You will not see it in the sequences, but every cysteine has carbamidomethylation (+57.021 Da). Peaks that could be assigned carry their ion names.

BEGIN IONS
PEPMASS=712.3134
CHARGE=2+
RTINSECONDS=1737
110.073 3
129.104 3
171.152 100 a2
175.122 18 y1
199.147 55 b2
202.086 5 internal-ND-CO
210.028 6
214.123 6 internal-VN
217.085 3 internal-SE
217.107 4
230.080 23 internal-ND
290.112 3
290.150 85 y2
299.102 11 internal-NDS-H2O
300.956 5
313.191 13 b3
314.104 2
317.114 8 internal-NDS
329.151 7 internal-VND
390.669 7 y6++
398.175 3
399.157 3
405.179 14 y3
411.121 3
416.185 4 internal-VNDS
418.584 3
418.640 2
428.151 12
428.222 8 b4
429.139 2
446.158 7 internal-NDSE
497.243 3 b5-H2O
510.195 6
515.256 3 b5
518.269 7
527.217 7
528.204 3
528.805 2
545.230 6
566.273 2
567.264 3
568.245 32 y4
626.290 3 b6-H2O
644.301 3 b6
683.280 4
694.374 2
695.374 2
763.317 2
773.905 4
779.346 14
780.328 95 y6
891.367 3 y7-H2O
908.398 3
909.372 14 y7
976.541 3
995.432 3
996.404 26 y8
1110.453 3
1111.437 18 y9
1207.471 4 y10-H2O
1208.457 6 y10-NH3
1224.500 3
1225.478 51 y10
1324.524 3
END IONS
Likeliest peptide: VVNDSEPDYN(deam)DR
Confidence: 99%
Formula: C58H86N16O26 | Calculated monoisotopic mass: 1422.5899 Da | Mass error: +15.7 ppm | Intensity explained: 82% | Backbone bonds with an ion: 9 of 11 | Neutral mass: 1422.612 Da

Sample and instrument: Sample details: material: bacterial cells; medium: meat simulation medium; time: exponential growth phase. Proteins were subjected to digestion with trypsin. The fragmentation method was HCD, and the measurements were made on Q Exactive HF-X.